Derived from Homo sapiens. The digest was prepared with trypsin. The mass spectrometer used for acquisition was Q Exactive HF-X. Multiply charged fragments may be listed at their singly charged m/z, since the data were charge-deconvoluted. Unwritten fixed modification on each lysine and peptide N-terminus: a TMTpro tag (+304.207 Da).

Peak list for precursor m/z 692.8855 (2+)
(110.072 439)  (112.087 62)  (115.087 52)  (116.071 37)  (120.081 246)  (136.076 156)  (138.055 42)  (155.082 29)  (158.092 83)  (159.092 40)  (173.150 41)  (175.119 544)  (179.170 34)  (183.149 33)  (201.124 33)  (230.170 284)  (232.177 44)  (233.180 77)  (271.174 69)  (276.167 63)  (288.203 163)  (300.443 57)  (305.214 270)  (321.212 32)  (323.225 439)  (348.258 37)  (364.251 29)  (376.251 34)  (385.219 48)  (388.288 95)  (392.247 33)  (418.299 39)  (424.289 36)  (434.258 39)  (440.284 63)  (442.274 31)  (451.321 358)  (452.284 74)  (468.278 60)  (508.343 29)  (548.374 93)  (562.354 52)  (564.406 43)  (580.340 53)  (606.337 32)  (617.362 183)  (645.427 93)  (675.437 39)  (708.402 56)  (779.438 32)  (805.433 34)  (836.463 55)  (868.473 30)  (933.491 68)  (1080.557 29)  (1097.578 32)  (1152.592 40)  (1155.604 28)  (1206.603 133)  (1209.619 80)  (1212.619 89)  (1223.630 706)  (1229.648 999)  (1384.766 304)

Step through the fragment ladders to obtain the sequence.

Given a precursor m/z of 692.8855 and a charge of 2+, the neutral mass equals 1383.756 Da.

Beginning at water plus a proton (19.018), read the y ions from the C-terminus:
y1 175.119: +156.101 = R
y2 288.203: +113.084 = L/I
y(n) 606.337: +318.134 = a gap that this step does not resolve
y(n) 805.433: +199.096 = tentatively A + Q, order unknown
y(n) 933.491: +128.058 = Q
The gap from the last y ion to the whole peptide (MH+) is 451.27, which corresponds to F with the terminal +304.21

The b series is read from the N-terminus and starts from a proton (1.007):
b1 452.284: +451.277 = F with the terminal +304.21
b2 580.340: +128.056 = Q
b3 708.402: +128.062 = Q
b4 779.438: +71.036 = A
b5 836.463: +57.025 = G
b7 1097.578: +261.115 = tentatively F + N, order unknown
Subtracting water and the last b ion from MH+: 269.18 = tentatively L/I + R, order unknown

Together the steps give FQQAG[gap 261.115]LR, with each open stretch written as its mass. L stands for leucine or isoleucine, which have the same mass.

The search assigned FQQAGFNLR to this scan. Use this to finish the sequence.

261.115 = FN (calculated 261.111)
Its calculated mass is 1383.758 Da, and the precursor gives 1383.756.

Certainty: 99%
Marked peaks: imm R-NH3 at 112.09, imm F at 120.08, y1-NH3 at 158.09, y1 at 175.12, y2-NH3 at 271.17, y2 at 288.20, intact tag at 305.21, y3-NH3 at 385.22, a1 at 424.29, b1 at 452.28, b2 at 580.34, y5 at 606.34, b3 at 708.40, b4 at 779.44, y7 at 805.43, b5 at 836.46, y8 at 933.49, b7 at 1097.58, prec at 1384.77